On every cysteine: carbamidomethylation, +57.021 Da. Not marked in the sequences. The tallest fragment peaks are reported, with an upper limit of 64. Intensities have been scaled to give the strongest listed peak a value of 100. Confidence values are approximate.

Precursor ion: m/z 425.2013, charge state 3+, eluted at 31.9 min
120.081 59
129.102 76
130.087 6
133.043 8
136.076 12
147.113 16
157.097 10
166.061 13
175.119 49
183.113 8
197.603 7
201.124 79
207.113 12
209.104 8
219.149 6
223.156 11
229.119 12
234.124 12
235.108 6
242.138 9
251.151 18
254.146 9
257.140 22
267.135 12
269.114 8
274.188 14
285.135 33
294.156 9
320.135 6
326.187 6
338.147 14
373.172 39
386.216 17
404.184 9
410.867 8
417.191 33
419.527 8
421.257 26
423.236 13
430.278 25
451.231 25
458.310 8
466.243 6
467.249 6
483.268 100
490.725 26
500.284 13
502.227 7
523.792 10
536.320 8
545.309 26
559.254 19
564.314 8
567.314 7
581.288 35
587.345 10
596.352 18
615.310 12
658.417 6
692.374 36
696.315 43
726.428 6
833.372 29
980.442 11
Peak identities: 175.119 y1, 274.188 y2, 421.257 y3, 581.288 y4, 696.315 y5, 833.372 y6, 417.191 y6++, 980.442 y7, 490.725 y7++, 559.254 y8++, 373.172 y8+++, 157.097 b1, 294.156 b2, 129.102 a1, 419.527 precursor-NH3+++, 120.081 imm. F, 133.043 imm. C(cam)
Peptide call: [Carbamyl]-LHFHDCFVR
Match probability: 85%
Could also be: something else (15%)
Mods: carbamylation on the N-terminus; Elemental formula: C57H80N18O14S; Precursor error: -0.1 ppm; Matched intensity: 40%; Bonds covered: 8 of 8; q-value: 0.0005; Order not shown by the fragments: none

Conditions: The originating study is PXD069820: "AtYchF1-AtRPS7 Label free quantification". Sampled organism(s): Arabidopsis thaliana. Proteolysis: trypsin. Mass spectrometer Orbitrap Fusion Lumos, fragmentation HCD.